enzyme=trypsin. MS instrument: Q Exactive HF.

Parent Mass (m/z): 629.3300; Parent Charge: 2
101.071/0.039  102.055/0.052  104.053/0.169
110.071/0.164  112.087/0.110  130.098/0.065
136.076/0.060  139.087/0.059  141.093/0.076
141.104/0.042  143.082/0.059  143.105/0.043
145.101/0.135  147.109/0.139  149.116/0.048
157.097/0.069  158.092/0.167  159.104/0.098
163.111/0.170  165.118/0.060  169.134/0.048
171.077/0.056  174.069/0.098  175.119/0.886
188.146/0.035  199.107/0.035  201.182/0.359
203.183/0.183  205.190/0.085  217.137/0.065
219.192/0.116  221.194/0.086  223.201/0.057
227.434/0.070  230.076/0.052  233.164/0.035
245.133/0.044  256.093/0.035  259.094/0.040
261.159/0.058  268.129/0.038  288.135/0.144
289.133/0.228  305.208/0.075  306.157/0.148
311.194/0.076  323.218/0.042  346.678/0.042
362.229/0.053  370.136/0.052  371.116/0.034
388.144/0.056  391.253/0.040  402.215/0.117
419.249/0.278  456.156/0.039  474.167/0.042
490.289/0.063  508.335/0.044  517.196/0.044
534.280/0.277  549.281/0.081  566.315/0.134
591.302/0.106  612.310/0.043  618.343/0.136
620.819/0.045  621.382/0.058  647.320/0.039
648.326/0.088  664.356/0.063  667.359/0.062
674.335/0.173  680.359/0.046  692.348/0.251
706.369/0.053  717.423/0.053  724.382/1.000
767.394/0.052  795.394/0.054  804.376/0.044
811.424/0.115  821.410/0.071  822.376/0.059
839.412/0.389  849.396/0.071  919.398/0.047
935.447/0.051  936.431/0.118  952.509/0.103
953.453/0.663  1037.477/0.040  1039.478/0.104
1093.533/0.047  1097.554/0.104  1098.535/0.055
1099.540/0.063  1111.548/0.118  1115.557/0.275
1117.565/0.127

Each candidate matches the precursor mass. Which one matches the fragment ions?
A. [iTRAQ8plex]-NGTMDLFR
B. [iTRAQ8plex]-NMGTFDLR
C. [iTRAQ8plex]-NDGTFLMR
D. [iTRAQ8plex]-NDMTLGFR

Result: C, [iTRAQ8plex]-NDGTFLMR. Count of matched b and y ions: 3 for A, 3 for B, 11 for C and 5 for D.

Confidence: 0.99
What each peak is:
175.119: y1
306.157: y2
566.315: y4
667.359: y5
724.382: y6
419.249: b1
534.280: b2
591.302: b3
692.348: b4
839.412: b5
952.509: b6
158.092: y1-NH3
289.133: y2-NH3
402.215: y3-NH3
549.281: y4-NH3
706.369: y6-H2O
822.376: y7-NH3
674.335: b4-H2O
821.410: b5-H2O
391.253: a1
664.356: a4
811.424: a5
620.819: precursor-NH3 2+
217.137: internal LM-CO
233.164: internal FL-CO
245.133: internal LM
261.159: internal FL
104.053: imm M
112.087: imm R-NH3